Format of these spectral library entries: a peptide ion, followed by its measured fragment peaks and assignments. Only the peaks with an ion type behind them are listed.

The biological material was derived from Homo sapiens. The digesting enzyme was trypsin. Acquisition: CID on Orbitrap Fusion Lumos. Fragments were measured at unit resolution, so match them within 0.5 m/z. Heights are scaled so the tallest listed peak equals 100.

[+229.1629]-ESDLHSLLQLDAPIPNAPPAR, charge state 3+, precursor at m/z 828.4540
440.43 19 y4
450.06 7 b6²⁺
561.34 7 b3
627.22 38 b9²⁺
683.75 32 b10²⁺
722.52 35 y7
723.50 16 y7 isotope
741.26 58 b11²⁺
776.83 100 b12²⁺
881.87 44 b14²⁺
932.64 42 y9
1003.68 11 y10
1022.57 8 b17²⁺
1118.69 15 y11
1155.59 7 b20²⁺
Probability correct: 0.99

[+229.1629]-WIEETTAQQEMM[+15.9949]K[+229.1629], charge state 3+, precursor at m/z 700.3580
327.84 10 y3²⁺
376.32 33 y1
456.28 13 y5²⁺
486.34 24 b6-H2O²⁺
511.46 14 y6-H2O²⁺ or b2-H2O
520.32 11 y6²⁺
521.83 48 b7-H2O²⁺
523.39 54 y2
530.79 8 b7²⁺
555.81 10 y7²⁺
594.93 6 b8²⁺
649.98 9 b9-H2O²⁺
654.41 61 y3
658.41 8 b3
659.04 31 b9²⁺
714.63 15 b10-H2O²⁺
723.51 100 b10²⁺
783.46 41 y4
787.51 10 b4
789.00 21 b11²⁺
862.50 20 b12²⁺
888.52 15 b5
911.53 23 y5
989.54 19 b6
1039.59 9 y6
1060.62 42 b7
1188.69 27 b8
1316.75 7 b9
Probability correct: 0.99

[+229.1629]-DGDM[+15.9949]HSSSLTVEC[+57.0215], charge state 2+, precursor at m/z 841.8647
290.10 7 y2-H2O
308.12 5 y2
407.19 3 y3
508.28 5 y4
517.26 14 b3
531.71 5 b8²⁺
579.29 14 b9-H2O²⁺
588.25 7 b9²⁺
629.85 73 b10-H2O²⁺
638.80 17 b10²⁺
679.40 46 b11-H2O²⁺
688.33 14 b11²⁺
743.90 9 b12-H2O²⁺
752.87 100 b12²⁺
832.92 9 prec-H2O²⁺
888.44 6 b6
975.44 5 b7
1062.55 5 b8
1157.58 5 b9-H2O
1166.54 8 y10
1175.58 18 b9
1258.64 3 b10-H2O
1276.65 9 b10
1357.71 3 b11-H2O
1375.65 15 b11
Probability correct: 0.99